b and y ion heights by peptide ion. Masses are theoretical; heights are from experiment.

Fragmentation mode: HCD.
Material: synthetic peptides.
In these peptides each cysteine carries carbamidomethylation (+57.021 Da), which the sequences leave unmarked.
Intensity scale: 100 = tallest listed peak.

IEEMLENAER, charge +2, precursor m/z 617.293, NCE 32
175.119 16 y1
243.134 68 b2
304.162 5 y2
366.188 2 y6²⁺
372.177 31 b3
375.199 8 y3
431.708 1 y7²⁺
489.242 29 y4
503.217 5 b4
616.301 1 b5
618.284 53 y5
731.368 58 y6
862.409 52 y7
991.451 100 y8
1120.494 37 y9

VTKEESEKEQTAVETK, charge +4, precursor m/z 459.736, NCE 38
147.113 49 y1
201.123 13 b2
248.160 100 y2
377.203 25 y3
458.261 8 b4
460.228 13 y12³⁺
476.271 35 y4
517.280 6 y9²⁺
545.941 4 y14³⁺
547.309 24 y5
625.317 11 y11²⁺
648.356 18 y6
680.833 6 b12²⁺
689.838 6 y12²⁺
754.360 15 y13²⁺
776.415 7 y7
905.457 9 y8

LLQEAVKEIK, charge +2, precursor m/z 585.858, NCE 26
147.113 28 y1
227.175 47 b2
260.197 58 y2
355.234 22 b3
389.239 13 y3
456.263 5 b8²⁺
472.774 100 y8²⁺
484.277 9 b4
512.805 1 b9²⁺
517.334 17 y4
529.316 67 y9²⁺
555.314 10 b5
616.403 18 y5
654.382 10 b6
687.440 37 y6
782.477 1 b7
816.483 70 y7
911.520 54 b8
944.541 97 y8
1024.604 25 b9
1057.625 6 y9

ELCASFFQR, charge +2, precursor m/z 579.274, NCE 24
175.119 12 y1
243.134 16 b2
303.178 14 y2
342.677 1 y5²⁺
403.165 15 b3
450.246 36 y3
458.211 63 y7²⁺
474.202 3 b4
514.753 4 y8²⁺
597.314 46 y4
684.346 100 y5
755.383 86 y6
855.371 1 b7
915.414 71 y7
1028.498 1 y8

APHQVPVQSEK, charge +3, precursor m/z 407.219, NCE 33
147.113 46 y1
169.097 10 b2
217.611 7 b4²⁺
246.127 1 y4²⁺
267.145 9 b5²⁺
276.155 20 y2
306.156 23 b3
315.672 56 b6²⁺
344.187 39 y6²⁺
363.187 97 y3
434.215 40 b4
491.246 77 y4
526.280 8 y9²⁺
533.283 100 b5
574.807 3 y10²⁺
590.314 57 y5
630.336 6 b6
687.367 74 y6
729.404 4 b7
786.436 4 y7
914.494 3 y8

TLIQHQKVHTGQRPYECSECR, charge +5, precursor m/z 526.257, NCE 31
175.119 16 y1
215.139 37 b2
335.150 37 y2
464.192 11 y3
543.314 11 b9²⁺
551.224 22 y4
560.572 10 y13³⁺
636.293 9 y15³⁺
639.674 12 b16³⁺
678.979 14 y16³⁺
721.301 27 y11²⁺
724.666 100 y17³⁺
767.352 16 y18³⁺
771.825 42 y12²⁺
840.354 17 y13²⁺

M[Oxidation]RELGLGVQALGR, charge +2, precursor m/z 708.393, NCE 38
175.119 68 y1
232.140 18 y2
345.224 13 y3
416.262 17 y4
544.320 17 y5
634.875 55 y12²⁺
643.389 14 y6
700.410 70 y7
773.397 17 b7
813.494 15 y8
870.516 100 y9
872.466 7 b8
983.600 52 y10
1112.642 66 y11

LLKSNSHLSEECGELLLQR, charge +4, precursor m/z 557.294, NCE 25
175.119 6 y1
208.634 4 y3²⁺
227.175 8 b2
265.176 10 y4²⁺
303.178 20 y2
321.719 9 y5²⁺
355.270 1 b3
386.240 1 y6²⁺
390.722 1 b7²⁺
413.551 2 b11³⁺
414.751 1 y7²⁺
416.262 81 y3
447.264 1 b8²⁺
466.894 1 b12³⁺
485.901 1 b13³⁺
490.780 1 b9²⁺
494.766 1 y8²⁺
528.916 5 b14³⁺
529.346 72 y4
555.301 5 b10²⁺
556.345 1 b5
566.610 2 b15³⁺
604.305 1 b16³⁺
619.822 24 b11²⁺
642.430 42 y5
643.377 1 b6
667.324 1 y11²⁺
667.334 1 y17³⁺
699.838 22 b12²⁺
728.348 30 b13²⁺
771.472 5 y6
780.436 1 b7
792.870 100 b14²⁺
828.494 7 y7
835.912 4 y14²⁺
849.412 39 b15²⁺
893.520 2 b8
905.954 5 b16²⁺
980.552 1 b9
1109.595 1 b10
1238.638 1 b11
1584.732 1 b14

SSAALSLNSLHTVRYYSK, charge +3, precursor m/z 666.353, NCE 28
147.113 7 y1
175.071 16 b2
234.145 4 y2
246.108 22 b3
317.146 29 b4
430.230 8 b5
517.262 2 b6
560.271 3 y4
627.336 4 y10²⁺
684.357 14 y11²⁺
716.373 3 y5
740.899 25 y12²⁺
784.415 100 y13²⁺
840.957 68 y14²⁺
876.476 46 y15²⁺
911.994 32 y16²⁺
916.489 5 y7
955.510 3 y17²⁺
1053.548 5 y8

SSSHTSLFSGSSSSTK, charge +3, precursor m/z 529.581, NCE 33
147.113 9 y1
175.071 4 b2
248.160 8 y2
335.193 11 y3
350.667 2 b7²⁺
370.675 4 y8²⁺
399.162 7 b4
422.225 19 y4
467.717 3 b9²⁺
500.210 12 b5
509.257 28 y5
587.242 23 b6
596.289 35 y6
653.310 72 y7
700.326 46 b7
740.342 100 y8
847.394 16 b8
887.411 12 y9

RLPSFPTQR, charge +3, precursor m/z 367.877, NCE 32
175.119 20 y1
184.126 1 b3²⁺
251.143 28 y4²⁺
270.192 30 b2
303.178 12 y2
367.245 1 b3
368.193 1 y6²⁺
404.225 50 y3
454.277 93 b4
501.278 100 y4
601.346 13 b5
648.346 2 y5
735.378 1 y6